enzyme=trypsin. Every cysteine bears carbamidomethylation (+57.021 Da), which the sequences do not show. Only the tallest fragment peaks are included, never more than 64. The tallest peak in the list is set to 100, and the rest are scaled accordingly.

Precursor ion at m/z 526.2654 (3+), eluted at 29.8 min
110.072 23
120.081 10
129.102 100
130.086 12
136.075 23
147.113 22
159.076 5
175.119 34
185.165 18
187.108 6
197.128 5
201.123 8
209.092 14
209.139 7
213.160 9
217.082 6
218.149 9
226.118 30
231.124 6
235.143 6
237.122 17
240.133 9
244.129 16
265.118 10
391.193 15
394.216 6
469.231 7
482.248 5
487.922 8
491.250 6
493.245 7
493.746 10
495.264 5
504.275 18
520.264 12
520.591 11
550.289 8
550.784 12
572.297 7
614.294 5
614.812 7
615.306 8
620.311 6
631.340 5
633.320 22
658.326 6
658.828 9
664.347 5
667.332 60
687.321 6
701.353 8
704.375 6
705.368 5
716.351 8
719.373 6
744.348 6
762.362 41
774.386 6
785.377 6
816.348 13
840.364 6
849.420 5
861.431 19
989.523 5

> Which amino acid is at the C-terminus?
R, that is, arginine.

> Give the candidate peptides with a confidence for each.
DKSEQKVEELTDR 99%

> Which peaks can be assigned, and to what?
667.332	y11^2
762.362	y6
175.119	y1
226.118	b2-H2O
633.320	y5
861.431	y7
504.275	y4
244.129	b2
391.193	y3
550.784	y9-NH3^2
520.264	parent-H2O^3
520.591	parent-NH3^3
658.828	y11-H2O^2 iso1
550.289	y9-H2O^2
615.306	y5-H2O
716.351	b6
487.922	y12^3
614.812	y10-H2O^2
744.348	y6-H2O
658.326	y11-H2O^2
217.082	internal SE
989.523	y8
495.264	y8^2